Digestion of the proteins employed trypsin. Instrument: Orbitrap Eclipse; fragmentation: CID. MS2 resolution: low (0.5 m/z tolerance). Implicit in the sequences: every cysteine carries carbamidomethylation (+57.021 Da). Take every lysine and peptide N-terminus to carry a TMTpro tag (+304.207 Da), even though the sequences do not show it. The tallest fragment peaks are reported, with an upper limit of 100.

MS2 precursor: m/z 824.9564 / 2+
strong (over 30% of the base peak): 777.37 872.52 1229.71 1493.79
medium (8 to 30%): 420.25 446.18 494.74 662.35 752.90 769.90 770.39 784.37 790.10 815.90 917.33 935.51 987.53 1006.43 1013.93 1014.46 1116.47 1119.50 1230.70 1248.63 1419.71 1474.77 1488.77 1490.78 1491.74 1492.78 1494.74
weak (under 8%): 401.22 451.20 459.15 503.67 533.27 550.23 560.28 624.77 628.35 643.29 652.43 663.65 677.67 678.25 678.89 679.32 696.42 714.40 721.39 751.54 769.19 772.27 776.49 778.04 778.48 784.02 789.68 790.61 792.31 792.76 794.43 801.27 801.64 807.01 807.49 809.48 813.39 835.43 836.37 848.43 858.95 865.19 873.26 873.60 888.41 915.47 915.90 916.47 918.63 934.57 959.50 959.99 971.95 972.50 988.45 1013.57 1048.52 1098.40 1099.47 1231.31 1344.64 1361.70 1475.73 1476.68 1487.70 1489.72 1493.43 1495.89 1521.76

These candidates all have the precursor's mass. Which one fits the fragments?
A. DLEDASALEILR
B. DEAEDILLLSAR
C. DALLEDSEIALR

A, peptide DLEDASALEILR. Matched fragment ions of the b and y series: 20 for A, 5 for B and 5 for C.

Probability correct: 99%
Interpreted peaks:
401.22  y3
420.25  b1
494.74  y9^2
533.27  b2
662.35  b3
696.42  y6-H2O
714.40  y6
777.37  b4
784.37  y7-NH3
815.90  precursor-H2O^2
848.43  b5
872.52  y8
935.51  b6
987.53  y9
1006.43  b7
1116.47  y10
1119.50  b8
1229.71  y11
1230.70  y11 iso1
1248.63  b9
1361.70  b10
1474.77  b11
1475.73  b11 iso1